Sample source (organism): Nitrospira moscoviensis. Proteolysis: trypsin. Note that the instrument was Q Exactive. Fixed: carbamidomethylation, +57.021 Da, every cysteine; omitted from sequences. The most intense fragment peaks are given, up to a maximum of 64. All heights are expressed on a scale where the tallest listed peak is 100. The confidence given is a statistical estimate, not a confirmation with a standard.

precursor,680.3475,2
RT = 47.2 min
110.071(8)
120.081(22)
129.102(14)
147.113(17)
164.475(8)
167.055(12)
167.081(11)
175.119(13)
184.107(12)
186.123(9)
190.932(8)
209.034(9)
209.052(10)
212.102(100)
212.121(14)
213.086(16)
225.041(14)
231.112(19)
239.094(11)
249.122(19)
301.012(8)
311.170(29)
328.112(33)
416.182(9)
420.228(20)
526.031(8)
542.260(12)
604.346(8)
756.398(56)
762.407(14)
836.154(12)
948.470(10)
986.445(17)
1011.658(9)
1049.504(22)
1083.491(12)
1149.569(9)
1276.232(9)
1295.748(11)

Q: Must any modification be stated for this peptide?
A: Nope.

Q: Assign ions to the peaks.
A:
mz,ion
147.11,y(1)
420.23,y(3)
604.35,y(5)
762.41,y(7)
948.47,y(9)
212.10,b(2)
311.17,b(3)
129.10,y(1)-H2O
184.11,a(2)

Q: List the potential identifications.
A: PNVTADSAALCLK, 99%

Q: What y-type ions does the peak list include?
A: y1, y3, y5, y7 and y9.

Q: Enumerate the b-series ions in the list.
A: b2 and b3.

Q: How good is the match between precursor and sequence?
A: By calculation the m/z is 680.3505, which means an error of -4.4 ppm.

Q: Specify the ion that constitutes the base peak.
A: The peak at m/z 212.102 comes from b(2), that is, the first 2 residues (PN), charge 1+.